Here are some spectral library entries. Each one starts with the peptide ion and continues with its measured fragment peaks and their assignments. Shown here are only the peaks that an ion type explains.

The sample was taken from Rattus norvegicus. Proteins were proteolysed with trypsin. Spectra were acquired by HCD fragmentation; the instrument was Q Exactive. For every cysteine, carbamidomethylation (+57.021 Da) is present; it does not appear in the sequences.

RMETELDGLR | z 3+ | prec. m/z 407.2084
345.224 100% y3; 460.251 99% y4
175.119 78% y1; 647.280 72% b5
573.335 34% y5; 619.290 34% a5
417.191 30% b3; 500.229 24% b4-H2O
518.238 24% b4; 158.093 21% y1-NH3
288.149 19% b2; 288.204 15% y2
389.195 13% a3; 555.324 8% y5-H2O
260.156 7% a2; 443.224 7% y4-NH3
490.243 7% a4; 629.272 6% b5-H2O
Estimated confidence: confident

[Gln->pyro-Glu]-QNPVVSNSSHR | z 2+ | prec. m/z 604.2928
687.317 100% y6; 169.133 87% internal PV-CO
786.381 60% y7; 323.135 48% b3
422.201 40% b4; 394.206 37% a4
197.129 30% internal PV; 792.348 28% b8-NH3
175.119 27% y1; 295.138 15% a3
600.284 12% y5; 885.453 11% y8
226.085 9% b2; 486.249 9% y4
Estimated confidence: confident

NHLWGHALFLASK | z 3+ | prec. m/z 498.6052
201.124 100% y4-NH3 2+; 622.323 26% b11-NH3 2+
147.113 13% y1; 252.110 8% b2
235.084 6% b2-NH3; 159.092 6% immonium W
234.145 5% y2; 261.160 3% internal LF
749.450 3% y7; 608.298 3% b5
233.165 3% internal LF-CO; 373.181 3% b6 2+
565.335 3% y5; 216.135 3% y2-H2O
365.192 2% b3; 195.089 2% internal GH
Estimated confidence: confident

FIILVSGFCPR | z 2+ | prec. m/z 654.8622
261.160 100% b2; 233.165 90% a2
723.322 87% y6; 822.389 76% y7
935.475 63% y8; 1048.560 48% y9
374.241 41% b3; 227.175 38% internal II
199.181 35% internal II-CO; 636.291 34% y5
175.119 14% y1; 487.328 11% b4
255.145 10% y2-NH3; 326.243 10% internal ILV
272.171 9% y2; 340.258 8% internal IIL
579.268 7% y4
Estimated confidence: confident